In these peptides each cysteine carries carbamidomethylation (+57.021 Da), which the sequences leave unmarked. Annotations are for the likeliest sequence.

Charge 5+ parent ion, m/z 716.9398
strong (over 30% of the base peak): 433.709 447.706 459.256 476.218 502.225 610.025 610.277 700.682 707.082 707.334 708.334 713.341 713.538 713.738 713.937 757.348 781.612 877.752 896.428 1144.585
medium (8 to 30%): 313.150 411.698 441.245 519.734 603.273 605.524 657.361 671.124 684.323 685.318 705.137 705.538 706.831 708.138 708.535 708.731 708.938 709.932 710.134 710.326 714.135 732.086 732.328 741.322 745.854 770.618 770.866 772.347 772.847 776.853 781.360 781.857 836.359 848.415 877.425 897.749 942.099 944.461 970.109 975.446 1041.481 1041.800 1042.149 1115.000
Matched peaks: 459.26 is y5; 657.36 is y7 +PT; 944.46 is y10 +GET; 1144.59 is y12 +SI; 700.68 is y21^3; 848.42 is y25^3; 877.43 is y26^3 +S; 896.43 is y27^3 +G; 502.23 is b4; 603.27 is b5 +T; 757.35 is b7 +PG; 447.71 is b8^2 +H; 476.22 is b9^2 +G; 519.73 is b10^2 +S; 741.32 is b14^2; 975.45 is b28^3; 1041.48 is b30^3 +PT; 441.25 is y5-H2O; 713.34 is prec-H2O^5; 713.54 is prec-NH3^5; 313.15 is int(PGAS); 713.74 is prec-NH3^5 13C; 713.94 is prec-NH3^5 13C2; 714.14 is prec-NH3^5 13C3; 877.75 is y26^3 13C
Possible sequences: {"TERDTPGHGSGWAETPRTDRGGDSIGETPTPGASK": 0.90}
Modifications: none; Monoisotopic mass: 3579.6574 Da; Intensity explained: 54%; Protein: Splicing factor 3B subunit 1 (SF3B1, O75533); Residues: 299-333; Taxon: Homo sapiens; Order not fixed by the main ion series: T1-D4, P6-G7, G11-E14, T15-D23, S24-I25, G26-T28, P29-T30, P31-K35

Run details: Sample species: Homo sapiens. The sample: strain: U2OS; treatment: hydroxyurea; time: 2 h; extract: His10-SUMO-2 conjugate purification (denaturing). The protease used was trypsin. Note that fragmentation was by HCD.